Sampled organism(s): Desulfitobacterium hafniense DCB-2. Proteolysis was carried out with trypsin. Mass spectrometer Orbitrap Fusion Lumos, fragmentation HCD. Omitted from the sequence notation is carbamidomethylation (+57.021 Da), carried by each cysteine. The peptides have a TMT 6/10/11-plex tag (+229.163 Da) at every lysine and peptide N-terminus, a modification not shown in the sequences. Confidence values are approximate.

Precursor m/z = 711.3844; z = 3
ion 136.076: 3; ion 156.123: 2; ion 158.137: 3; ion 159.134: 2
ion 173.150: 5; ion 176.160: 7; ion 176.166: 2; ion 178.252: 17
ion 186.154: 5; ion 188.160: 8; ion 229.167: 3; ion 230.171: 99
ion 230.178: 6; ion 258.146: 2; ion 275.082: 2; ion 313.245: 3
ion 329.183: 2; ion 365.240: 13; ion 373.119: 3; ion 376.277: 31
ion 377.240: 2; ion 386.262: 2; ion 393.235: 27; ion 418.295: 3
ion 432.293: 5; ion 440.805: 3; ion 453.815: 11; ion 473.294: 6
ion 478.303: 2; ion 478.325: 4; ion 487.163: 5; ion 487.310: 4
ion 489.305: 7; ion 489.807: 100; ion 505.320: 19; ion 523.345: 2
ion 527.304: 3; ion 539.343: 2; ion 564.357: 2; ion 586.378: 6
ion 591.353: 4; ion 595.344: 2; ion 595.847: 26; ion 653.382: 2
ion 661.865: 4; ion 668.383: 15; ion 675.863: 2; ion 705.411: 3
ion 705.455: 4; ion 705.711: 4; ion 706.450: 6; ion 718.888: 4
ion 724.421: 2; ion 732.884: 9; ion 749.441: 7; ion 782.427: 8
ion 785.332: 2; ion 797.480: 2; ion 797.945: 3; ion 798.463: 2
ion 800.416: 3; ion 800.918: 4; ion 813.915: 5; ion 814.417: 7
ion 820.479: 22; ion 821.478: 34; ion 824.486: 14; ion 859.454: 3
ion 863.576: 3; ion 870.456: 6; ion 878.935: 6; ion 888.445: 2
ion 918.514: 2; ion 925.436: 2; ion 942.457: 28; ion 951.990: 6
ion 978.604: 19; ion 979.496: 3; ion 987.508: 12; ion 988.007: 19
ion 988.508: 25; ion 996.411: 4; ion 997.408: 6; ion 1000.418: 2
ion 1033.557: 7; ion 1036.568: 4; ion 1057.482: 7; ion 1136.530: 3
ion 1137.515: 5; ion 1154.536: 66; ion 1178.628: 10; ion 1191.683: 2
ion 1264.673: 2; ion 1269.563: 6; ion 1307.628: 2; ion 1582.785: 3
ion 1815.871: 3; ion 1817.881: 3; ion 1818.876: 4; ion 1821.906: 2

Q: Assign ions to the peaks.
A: y1 376.277, y2 505.320, y3 668.383, y4 782.427, y5 942.457, y6 1057.482, y7 1154.536, y8 1269.563, y9^2 813.915, y10^2 870.456, b1 393.235, b3 863.576, b3^2 432.293, b4 978.604, b4^2 489.807, b6^2 595.847, b7^2 675.863, b8^2 732.884, b9^2 814.417, b10^2 878.935, y2-H2O 487.310, y5-NH3 925.436, y7-H2O 1136.530, y7-NH3 1137.515, a1 365.240, a2 478.325, p-NH3^3 705.711, int(CN) 275.082, int(PDC) 373.119, int(KD) 473.294, int(PDCN) 487.163, int(IKD) 586.378, immonium Y 136.076, tag ion 230.171

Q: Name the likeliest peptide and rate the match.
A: YIKDPDCNYEK, confident

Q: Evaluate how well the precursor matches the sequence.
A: Calc. m/z 711.3816, error +4.0 ppm.

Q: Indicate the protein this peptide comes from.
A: UspA domain protein (Dhaf_1164, B8G108), residues 141 to 151.

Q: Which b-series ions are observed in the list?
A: b1, b3, b4, b6, b7, b8, b9 and b10.